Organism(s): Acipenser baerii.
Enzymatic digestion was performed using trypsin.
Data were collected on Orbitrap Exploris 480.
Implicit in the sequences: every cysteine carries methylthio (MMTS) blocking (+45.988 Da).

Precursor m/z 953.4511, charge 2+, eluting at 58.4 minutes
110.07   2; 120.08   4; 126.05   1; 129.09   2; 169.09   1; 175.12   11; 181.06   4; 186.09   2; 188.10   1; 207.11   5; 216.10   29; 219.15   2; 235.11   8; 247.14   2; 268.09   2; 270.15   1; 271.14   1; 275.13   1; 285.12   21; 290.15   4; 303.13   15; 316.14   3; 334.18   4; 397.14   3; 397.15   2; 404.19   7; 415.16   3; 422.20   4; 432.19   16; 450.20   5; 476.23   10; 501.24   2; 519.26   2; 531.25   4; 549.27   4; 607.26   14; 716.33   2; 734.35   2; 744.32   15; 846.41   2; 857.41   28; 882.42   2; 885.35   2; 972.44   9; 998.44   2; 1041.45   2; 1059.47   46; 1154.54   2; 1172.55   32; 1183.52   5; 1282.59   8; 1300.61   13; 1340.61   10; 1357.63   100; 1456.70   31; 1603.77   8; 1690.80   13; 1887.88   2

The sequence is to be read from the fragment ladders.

The neutral mass is 1904.888 Da for the 2+ precursor at m/z 953.4511.

Take water plus a proton (19.018) as the start and read the y series from the C-terminus:
y1 175.12: +156.10 = R
y2 290.15: +115.03 = D
y3 476.23: +186.08 = W
y4 607.26: +131.03 = M
y5 744.32: +137.06 = H
y6 857.41: +113.09 = L/I
y7 972.44: +115.03 = D
y8 1059.47: +87.03 = S
y9 1172.55: +113.08 = L/I
y10 1300.61: +128.06 = Q
y11 1357.63: +57.02 = G
y12 1456.70: +99.07 = V
y13 1603.77: +147.07 = F
y14 1690.80: +87.03 = S
Delta (MH+ - last y): 215.09 = a gap (could be N + T, or Q + S, in either order)

b ions read from the N-terminal end; the starting point is a proton (1.007):
b2 216.10: +215.09 = a gap (could be N + T, or Q + S, in either order)
b3 303.13: +87.03 = S
b4 450.20: +147.07 = F
b5 549.27: +99.07 = V
b7 734.35: +185.08 = a gap (could be A + N, or G + Q, in either order)

Sequence with mass gaps: [215.09]SFVGQLSDLHMWDR. Read L as L or I.

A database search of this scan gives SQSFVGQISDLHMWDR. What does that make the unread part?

SQ accounts for the 215.09 gap (calc. 215.091).
Peptide mass: 1904.884 Da (calculated).

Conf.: 99%
Explained peaks: 110.07 [imm(H)]; 120.08 [imm(F)]; 175.12 [y1]; 186.09 [int(GQ)]; 188.10 [a2]; 207.11 [int(SF-CO)]; 216.10 [b2]; 219.15 [int(FV-CO)]; 235.11 [int(SF)]; 247.14 [int(FV)]; 275.13 [a3]; 290.15 [y2]; 303.13 [b3]; 334.18 [int(SFV)]; 422.20 [a4]; 432.19 [b4-H2O]; 450.20 [b4]; 476.23 [y3]; 531.25 [b5-H2O]; 549.27 [b5]; 607.26 [y4]; 716.33 [b7-H2O]; 734.35 [b7]; 744.32 [y5]; 857.41 [y6]; 972.44 [y7]; 1041.45 [y8-H2O]; 1059.47 [y8]; 1154.54 [y9-H2O]; 1172.55 [y9]; 1300.61 [y10]; 1340.61 [y11-NH3]; 1357.63 [y11]; 1456.70 [y12]; 1603.77 [y13]; 1690.80 [y14]